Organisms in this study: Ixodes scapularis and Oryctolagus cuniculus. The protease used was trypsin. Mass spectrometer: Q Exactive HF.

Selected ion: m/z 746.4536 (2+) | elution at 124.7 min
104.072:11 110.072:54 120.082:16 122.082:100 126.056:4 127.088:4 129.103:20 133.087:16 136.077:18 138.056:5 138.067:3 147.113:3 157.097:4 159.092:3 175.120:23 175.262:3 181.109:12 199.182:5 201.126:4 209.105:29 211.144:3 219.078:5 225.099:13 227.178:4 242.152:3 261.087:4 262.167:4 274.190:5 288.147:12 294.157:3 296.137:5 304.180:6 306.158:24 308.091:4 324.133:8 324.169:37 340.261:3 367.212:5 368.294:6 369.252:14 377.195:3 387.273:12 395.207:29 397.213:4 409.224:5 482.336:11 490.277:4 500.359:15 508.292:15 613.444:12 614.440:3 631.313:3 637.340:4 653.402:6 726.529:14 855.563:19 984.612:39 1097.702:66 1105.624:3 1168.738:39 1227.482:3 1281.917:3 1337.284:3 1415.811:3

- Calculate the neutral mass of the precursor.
  Neutral mass = 2 × (m/z − 1.00728) = 1490.893 Da.

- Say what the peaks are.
  175.12,y1 +R
274.19,y2 +V
387.27,y3 +L
500.36,y4 +L
613.44,y5 +L
726.53,y6 +L
984.61,y8 +EE
1097.70,y9 +L
1168.74,y10 +A
653.40,y11++ +H
324.17,b3 +VSH
395.21,b4 +A
508.29,b5 +L
637.34,b6 +E
1105.62,b10
306.16,b3-H2O
377.20,b4-H2O
490.28,b5-H2O
367.21,a4
181.11,internal HA-CO
199.18,internal LL-CO
209.11,internal HA
225.10,internal SH
227.18,internal LL
296.14,internal SHA
340.26,internal LLL
409.22,internal SHAL
110.07,imm. H

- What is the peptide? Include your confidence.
  VSHALEELLLLVR, probability 0.99

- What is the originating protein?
  Talin, putative (IscW_ISCW023338, B7QM86, Ixodes scapularis), residues 957 to 969.